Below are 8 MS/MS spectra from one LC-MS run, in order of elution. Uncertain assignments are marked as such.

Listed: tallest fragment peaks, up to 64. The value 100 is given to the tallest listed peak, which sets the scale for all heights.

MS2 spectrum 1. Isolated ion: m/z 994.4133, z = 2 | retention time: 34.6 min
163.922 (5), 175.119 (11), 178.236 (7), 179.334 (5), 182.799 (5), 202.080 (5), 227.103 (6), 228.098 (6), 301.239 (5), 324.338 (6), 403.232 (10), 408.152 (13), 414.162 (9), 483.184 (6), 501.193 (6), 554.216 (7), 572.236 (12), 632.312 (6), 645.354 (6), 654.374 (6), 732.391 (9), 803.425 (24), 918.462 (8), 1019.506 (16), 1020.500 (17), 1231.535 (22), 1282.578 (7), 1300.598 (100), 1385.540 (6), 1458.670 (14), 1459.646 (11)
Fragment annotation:
175.119	y1+ +R
403.232	y3+ +VE
645.354	y5+ +LE
732.391	y6+ +S
803.425	y7+ +A
918.462	y8+ +D
1019.506	y9+ +T
202.080	b3+ +GSG
1300.598	y12-H3PO4+
1458.670	y14-H3PO4+
414.162	b5-H2O+
501.193	b6-H2O+
572.236	b7-H2O+
Proposed peptides:
- GSGTESAPS(ph)DTDASLEVER: 0.95

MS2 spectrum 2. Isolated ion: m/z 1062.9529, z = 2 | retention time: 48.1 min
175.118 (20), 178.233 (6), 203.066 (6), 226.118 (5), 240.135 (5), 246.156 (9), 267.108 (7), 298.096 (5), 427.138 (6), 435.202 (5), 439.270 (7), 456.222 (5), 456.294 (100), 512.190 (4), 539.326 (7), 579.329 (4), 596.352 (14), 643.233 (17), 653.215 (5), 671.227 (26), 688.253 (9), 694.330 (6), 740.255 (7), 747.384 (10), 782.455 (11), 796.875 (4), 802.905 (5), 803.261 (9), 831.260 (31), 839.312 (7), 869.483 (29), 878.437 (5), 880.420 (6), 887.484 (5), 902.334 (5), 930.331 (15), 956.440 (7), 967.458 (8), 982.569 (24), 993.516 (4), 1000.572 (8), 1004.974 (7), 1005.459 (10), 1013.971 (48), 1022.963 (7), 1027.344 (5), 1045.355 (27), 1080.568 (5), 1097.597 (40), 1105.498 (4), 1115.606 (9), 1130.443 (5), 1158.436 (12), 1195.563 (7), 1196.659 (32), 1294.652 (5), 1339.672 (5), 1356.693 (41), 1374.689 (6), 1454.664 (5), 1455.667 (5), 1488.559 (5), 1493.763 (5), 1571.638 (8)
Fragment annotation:
175.118	y1+ +R
246.156	y2+ +A
456.294	y4+ +PL
694.330	y6+ +GT(ph)
880.420	y8+ +SV
967.458	y9+ +S
1195.563	y11+ +DI
1294.652	y12+ +V
1454.664	y13+ +C(cam)
203.066	b2+ +DS
671.227	b6+
831.260	b7+ +C(cam)
930.331	b8+ +V
1045.355	b9+ +D
1158.436	b10+ +I
439.270	y4-NH3+
539.326	y5-H3PO4+
596.352	y6-H3PO4+
782.455	y8-H3PO4+
869.483	y9-H3PO4+
982.569	y10-H3PO4+
1097.597	y11-H3PO4+
1196.659	y12-H3PO4+
1356.693	y13-H3PO4+
1493.763	y14-H3PO4+
747.384	y14-H3PO4++
956.440	y18-H3PO4++
653.215	b6-H2O+
1027.344	b9-H2O+
1571.638	b15-H3PO4+
643.233	a6+
803.261	a7+
902.334	a8+
1130.443	a10+
1013.971	prec-H3PO4++
267.108	EH internal
298.096	HC(cam) internal
427.138	EHC(cam) internal
512.190	HC(cam)VD internal
1455.667	y13+ isotope
Proposed peptides:
- DSSDEHC(cam)VDISSVGT(ph)PLAR: 0.99

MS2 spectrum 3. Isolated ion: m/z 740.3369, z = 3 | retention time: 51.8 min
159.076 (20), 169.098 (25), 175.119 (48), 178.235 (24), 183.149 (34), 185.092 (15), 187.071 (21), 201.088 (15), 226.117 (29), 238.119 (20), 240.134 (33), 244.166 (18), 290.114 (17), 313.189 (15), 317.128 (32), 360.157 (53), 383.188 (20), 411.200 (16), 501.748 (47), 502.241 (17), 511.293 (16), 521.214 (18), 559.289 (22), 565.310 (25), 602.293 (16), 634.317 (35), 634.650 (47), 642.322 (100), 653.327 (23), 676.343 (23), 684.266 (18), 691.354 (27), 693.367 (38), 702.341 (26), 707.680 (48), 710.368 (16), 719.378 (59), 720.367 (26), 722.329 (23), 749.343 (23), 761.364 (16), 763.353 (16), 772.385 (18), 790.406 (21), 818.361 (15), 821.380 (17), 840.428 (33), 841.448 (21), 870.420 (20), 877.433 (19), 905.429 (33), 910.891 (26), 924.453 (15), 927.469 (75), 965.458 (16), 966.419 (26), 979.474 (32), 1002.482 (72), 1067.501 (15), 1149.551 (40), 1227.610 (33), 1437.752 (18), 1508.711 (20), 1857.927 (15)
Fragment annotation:
175.119	y1+ +R
565.310	y4+ +NYI
693.367	y5+ +Q
927.469	y7+ +SF
1227.610	y10+ +GDK
1437.752	y12+ +PI
719.378	y12++
676.343	y5-NH3+
710.368	y12-H2O++
979.474	y17-H3PO4++
290.114	b3-H3PO4+
707.680	prec-H3PO4+++
Proposed peptides:
- YGS(ph)QEHPIGDKSFQNYIR: 0.99

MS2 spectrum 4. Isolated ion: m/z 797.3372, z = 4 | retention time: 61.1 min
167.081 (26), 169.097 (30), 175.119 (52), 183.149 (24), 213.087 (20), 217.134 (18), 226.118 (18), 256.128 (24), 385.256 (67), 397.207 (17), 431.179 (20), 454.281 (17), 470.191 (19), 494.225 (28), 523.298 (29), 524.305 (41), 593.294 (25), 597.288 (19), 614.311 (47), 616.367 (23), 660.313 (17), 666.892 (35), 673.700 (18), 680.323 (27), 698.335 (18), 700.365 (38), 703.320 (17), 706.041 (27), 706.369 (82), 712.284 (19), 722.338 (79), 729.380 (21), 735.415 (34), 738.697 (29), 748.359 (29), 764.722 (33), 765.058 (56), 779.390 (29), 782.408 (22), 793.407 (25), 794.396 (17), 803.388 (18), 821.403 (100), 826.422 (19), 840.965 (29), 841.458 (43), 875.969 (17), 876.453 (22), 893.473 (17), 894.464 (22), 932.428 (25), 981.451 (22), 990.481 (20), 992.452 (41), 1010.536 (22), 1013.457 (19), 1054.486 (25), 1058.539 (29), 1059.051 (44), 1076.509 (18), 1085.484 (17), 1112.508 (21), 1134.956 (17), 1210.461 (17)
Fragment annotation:
175.119	y1+ +R
385.256	y3+ +PL
712.284	y5+ +C(cam)S(ph)
494.225	b4+
593.294	b5+ +V
722.338	b6+ +E
821.403	b7+ +V
779.390	b15++
454.281	y4-H3PO4+
614.311	y5-H3PO4+
470.191	y8-H3PO4++
803.388	b7-H2O+
793.407	a7+
256.128	PAS internal
397.207	EVPA internal
431.179	SDVE internal
Proposed peptides:
- KYSDVEVPASVTGHSFASDGDS(ph)GTC(cam)S(ph)PLR: 0.65
- KYSDVEVPASVTGHSFAS(ph)DGDSGTC(cam)S(ph)PLR: 0.10

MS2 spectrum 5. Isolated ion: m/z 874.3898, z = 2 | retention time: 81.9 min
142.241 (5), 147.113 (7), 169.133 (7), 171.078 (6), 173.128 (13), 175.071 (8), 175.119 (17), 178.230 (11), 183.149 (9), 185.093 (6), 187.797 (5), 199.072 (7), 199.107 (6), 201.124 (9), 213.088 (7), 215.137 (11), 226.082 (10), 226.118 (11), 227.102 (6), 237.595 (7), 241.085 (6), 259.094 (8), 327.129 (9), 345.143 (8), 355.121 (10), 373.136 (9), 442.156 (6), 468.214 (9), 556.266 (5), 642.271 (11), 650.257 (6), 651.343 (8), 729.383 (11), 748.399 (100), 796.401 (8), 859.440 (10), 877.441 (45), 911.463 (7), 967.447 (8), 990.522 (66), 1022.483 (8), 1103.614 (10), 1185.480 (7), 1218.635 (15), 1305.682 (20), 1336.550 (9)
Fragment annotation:
175.119	y1+ +R
651.343	y5+
748.399	y6+ +P
877.441	y7+ +E
990.522	y8+ +L
1103.614	y9+ +I
1218.635	y10+ +D
175.071	b2+ +SS
345.143	b4-H3PO4+
173.128	TV-CO internal
199.107	EP-CO internal
201.124	TV internal
227.102	EP internal
Proposed peptides:
- SSS(ph)TSDILEPFTVER: 0.55
- SSST(ph)SDILEPFTVER: 0.20
- SS(ph)STSDILEPFTVER: 0.05
- S(ph)SSTSDILEPFTVER: 0.05

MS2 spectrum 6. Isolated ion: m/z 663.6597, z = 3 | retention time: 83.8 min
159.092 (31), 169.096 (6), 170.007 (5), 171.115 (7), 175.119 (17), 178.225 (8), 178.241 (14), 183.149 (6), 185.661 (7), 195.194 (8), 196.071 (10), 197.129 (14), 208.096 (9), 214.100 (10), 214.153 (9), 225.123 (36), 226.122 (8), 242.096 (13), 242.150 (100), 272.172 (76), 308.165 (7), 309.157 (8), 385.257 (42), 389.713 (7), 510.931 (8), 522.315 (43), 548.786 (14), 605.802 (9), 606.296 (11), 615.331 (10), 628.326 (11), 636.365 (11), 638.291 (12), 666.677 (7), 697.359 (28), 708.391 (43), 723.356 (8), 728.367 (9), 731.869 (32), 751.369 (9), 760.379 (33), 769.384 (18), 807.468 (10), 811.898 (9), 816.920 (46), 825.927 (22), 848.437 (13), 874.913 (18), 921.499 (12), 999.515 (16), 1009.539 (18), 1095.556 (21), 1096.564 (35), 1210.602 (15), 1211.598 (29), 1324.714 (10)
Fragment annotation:
175.119	y1+ +R
272.172	y2+ +P
385.257	y3+ +L
522.315	y4+ +H
708.391	y5+ +W
807.468	y6+ +V
921.499	y7+ +N
1095.556	y9+ +SS
1210.602	y10+ +D
605.802	y10++
242.150	b2+ +LQ
697.359	y12-NH3++
225.123	b2-NH3+
214.153	a2+
171.115	LG internal
159.092	imm(W)
Proposed peptides:
- LQLGS(ph)SLDSSNVWHLPR: 0.65
- LQLGSS(ph)LDSSNVWHLPR: 0.30

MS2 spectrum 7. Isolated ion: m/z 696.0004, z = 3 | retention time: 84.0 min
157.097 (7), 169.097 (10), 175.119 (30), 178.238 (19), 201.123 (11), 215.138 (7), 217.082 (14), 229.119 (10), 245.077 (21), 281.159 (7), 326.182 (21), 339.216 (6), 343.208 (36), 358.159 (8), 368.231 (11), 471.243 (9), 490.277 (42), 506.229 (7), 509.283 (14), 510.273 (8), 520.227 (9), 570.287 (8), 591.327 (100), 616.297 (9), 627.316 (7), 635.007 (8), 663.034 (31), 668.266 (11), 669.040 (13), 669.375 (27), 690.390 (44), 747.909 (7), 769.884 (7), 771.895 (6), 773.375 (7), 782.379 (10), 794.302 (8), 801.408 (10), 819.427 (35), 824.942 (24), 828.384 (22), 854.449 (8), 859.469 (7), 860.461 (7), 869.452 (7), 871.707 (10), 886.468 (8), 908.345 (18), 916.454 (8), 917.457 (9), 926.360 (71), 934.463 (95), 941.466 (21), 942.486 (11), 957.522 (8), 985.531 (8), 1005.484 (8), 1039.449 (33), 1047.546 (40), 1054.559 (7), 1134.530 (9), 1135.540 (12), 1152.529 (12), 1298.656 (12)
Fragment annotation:
175.119	y1+ +R
343.208	y3+ +PA
490.277	y4+ +F
591.327	y5+ +T
690.390	y6+ +V
934.463	y8+ +DE
1047.546	y9+ +L
668.266	b6+
926.360	b9+ +GSN
1039.449	b10+ +I
520.227	b10++
1152.529	b11+ +L
326.182	y3-NH3+
916.454	y8-H2O+
169.097	b2-NH3+
368.231	b4-H3PO4+
570.287	b6-H3PO4+
627.316	b7-H3PO4+
794.302	b8-H2O+
828.384	b9-H3PO4+
908.345	b9-H2O+
941.466	b10-H3PO4+
471.243	b10-H3PO4++
1054.559	b11-H3PO4+
1134.530	b11-H2O+
201.123	IS internal
217.082	DE-CO internal
229.119	LD internal
245.077	DE internal
358.159	LDE internal
917.457	y8-H2O+ isotope
1135.540	b11-H2O+ isotope
Proposed peptides:
- KGS(ph)ISDGSNILDEVTFPAR: 0.60
- KGSIS(ph)DGSNILDEVTFPAR: 0.35

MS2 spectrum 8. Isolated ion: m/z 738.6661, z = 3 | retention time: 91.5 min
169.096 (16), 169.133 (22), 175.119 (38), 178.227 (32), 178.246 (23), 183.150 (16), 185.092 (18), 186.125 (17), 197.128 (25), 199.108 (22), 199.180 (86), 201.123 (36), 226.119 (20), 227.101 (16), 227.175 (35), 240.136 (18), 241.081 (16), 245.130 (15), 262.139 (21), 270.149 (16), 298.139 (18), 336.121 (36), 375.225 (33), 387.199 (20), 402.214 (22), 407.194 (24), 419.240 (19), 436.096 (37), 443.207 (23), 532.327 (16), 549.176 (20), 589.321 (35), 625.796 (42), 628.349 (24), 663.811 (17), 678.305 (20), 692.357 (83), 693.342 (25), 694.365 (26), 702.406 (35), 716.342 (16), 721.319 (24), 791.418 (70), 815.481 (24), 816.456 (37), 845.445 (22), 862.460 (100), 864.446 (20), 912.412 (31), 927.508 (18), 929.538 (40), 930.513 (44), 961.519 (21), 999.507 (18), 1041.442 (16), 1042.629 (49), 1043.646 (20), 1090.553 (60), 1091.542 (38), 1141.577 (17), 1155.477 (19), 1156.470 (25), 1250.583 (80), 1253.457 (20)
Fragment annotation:
175.119	y1+ +R
419.240	y3+ +PF
532.327	y4+ +L
692.357	y5+ +C(cam)
791.418	y6+ +V
862.460	y7+ +A
961.519	y8+ +V
1253.457	b9+
402.214	y3-NH3+
845.445	y7-NH3+
912.412	b7-H3PO4+
1041.442	b8-H3PO4+
1155.477	b9-H3PO4+
Proposed peptides:
- YHWQDS(ph)LENVAVC(cam)LPFR: 0.99
Further peaks fit a co-eluting peptide: LIC(cam)C(cam)DILDVLDK (2+), giving b2+ 227.175, y2+ 262.139, y3+ 375.225, y5+ 589.321, y6+ 702.406, y7+ 815.481, y8+ 930.513, y10+ 1250.583

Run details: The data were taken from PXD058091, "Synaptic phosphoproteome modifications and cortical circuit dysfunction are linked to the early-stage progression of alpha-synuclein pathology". This one is from Mus musculus. Sample details: strain: C57; material: sensorimotor cortex homogenate; treatment: alpha-synuclein preformed fibrils; time: 3 months post-injection; extract: phosphopeptide enrichment (PolyMAC). Digest: trypsin. Instrument: Orbitrap Fusion Lumos (fragmentation by HCD).